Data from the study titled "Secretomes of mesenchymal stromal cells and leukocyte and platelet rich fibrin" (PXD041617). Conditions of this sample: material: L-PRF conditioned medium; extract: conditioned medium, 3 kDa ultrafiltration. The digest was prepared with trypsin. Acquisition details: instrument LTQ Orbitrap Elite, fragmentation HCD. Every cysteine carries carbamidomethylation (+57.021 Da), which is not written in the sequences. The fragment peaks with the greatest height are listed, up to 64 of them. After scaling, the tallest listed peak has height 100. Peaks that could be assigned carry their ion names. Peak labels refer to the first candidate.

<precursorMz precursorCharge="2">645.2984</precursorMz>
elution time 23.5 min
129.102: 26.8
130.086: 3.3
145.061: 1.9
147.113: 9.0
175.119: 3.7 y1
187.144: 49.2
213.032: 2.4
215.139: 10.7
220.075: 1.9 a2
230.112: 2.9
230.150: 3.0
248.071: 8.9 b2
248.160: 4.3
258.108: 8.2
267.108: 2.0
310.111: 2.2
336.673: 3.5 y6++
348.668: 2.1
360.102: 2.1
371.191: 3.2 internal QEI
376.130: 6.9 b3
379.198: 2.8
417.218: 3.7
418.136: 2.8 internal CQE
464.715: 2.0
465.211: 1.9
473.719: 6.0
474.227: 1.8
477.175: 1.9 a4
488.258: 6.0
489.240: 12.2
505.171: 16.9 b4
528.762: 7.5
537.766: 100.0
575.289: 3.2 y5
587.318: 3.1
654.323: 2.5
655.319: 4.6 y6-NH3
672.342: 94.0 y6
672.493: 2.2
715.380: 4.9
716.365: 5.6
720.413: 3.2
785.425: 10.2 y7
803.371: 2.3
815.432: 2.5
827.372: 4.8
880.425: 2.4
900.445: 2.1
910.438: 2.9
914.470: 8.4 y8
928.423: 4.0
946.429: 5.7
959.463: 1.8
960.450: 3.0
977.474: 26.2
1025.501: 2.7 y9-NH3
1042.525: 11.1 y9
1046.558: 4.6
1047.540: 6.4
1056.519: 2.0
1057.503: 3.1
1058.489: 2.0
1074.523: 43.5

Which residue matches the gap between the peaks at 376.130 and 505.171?
Observed difference: 129.041. Matching residue: glutamate (E). Residue mass: 129.043.

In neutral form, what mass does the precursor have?
Result 1288.582 Da; calc: (m/z − 1.00728) × 2.

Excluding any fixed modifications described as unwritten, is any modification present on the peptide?
No.

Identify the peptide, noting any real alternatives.
1) SCQEIPGQQSR [0.99]

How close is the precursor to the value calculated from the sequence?
The m/z calculates to 645.2988, so the error is -0.6 ppm.

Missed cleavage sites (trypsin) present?
No site was missed.